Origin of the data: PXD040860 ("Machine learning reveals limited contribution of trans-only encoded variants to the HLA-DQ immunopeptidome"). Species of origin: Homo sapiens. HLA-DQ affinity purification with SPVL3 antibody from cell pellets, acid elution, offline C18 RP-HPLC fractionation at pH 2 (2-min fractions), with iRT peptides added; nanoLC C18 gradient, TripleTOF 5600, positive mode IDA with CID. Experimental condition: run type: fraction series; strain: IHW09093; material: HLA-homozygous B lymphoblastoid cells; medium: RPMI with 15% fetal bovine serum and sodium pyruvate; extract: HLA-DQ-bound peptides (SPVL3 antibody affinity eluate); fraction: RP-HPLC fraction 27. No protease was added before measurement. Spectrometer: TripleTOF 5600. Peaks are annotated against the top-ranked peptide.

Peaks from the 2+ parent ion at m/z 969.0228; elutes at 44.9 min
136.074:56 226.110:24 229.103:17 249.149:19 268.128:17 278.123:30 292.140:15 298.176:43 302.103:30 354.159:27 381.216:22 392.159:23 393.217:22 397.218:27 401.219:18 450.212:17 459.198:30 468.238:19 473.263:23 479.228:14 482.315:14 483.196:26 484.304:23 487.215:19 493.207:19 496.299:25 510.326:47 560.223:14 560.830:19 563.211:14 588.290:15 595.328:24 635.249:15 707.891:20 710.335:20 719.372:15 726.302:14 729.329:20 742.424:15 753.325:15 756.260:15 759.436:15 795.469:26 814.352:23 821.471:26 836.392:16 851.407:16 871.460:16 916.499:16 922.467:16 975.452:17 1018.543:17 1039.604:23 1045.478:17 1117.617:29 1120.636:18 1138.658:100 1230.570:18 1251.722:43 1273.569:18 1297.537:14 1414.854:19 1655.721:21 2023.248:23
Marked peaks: 136.074: imm(Y) | 298.176: b3 | 392.159: y3-H2O | 510.326: b5 | 795.469: b8 | 1120.636: b11-H2O | 1138.658: b11 | 1251.722: b12
Best candidate: VPTVLPSTLTELYLYNN (strong)
Mods: none
Formula: C90H141N19O28
Cleavages seen: 5 of 16
Observed mass: 1936.031 Da